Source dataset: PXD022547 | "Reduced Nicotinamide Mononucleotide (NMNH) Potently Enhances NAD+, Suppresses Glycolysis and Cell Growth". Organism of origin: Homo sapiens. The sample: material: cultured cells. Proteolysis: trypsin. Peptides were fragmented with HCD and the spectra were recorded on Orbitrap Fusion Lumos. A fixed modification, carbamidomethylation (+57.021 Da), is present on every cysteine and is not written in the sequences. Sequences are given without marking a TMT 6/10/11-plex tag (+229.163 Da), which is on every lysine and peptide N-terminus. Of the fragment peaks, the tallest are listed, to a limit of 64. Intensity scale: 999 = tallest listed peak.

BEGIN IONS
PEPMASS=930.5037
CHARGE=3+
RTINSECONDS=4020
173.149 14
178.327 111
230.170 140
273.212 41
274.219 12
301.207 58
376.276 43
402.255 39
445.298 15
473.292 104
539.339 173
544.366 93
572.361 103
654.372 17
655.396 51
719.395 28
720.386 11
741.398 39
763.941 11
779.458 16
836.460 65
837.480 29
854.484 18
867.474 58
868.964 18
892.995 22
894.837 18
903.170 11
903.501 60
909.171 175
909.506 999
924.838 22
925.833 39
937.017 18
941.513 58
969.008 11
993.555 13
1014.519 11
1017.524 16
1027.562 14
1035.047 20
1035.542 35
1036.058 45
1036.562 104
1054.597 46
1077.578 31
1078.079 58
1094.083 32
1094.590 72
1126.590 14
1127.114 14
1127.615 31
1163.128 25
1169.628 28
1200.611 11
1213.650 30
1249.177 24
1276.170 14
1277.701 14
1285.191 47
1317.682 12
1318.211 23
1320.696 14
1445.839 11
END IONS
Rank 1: ATAVM(ox)PDGQFKDISLSDYK, 0.99
PTMs: oxidation on M5; Elemental formula: C116[13C]12H204N25[15N]3O38S; Error: -1.2 ppm; Explained intensity: 44%; Cleavages seen: 15 of 18; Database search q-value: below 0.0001; Precursor neutral mass: 2788.489 Da; Residues whose order the peaks leave open: P6-Q9
Explained peaks: y1 (376.276), y2 (539.339), y3 (654.372), y4 (741.398), y5 (854.484), y6 (941.513), y7 (1054.597), y8 (1169.628), y9²⁺ (763.941), y10²⁺ (837.480), y14²⁺ (1036.058), b1 (301.207), b2 (402.255), b3 (473.292), b4 (572.361), b5 (719.395), y11-NH3²⁺ (892.995), b5-CH4SO (655.396), b7-CH4SO (867.474), a1 (273.212), a3 (445.298), a4 (544.366), precursor-CH4SO³⁺ (909.171), precursor-NH3³⁺ (924.838), tag ion (230.170), y14²⁺ M+1 (1036.562)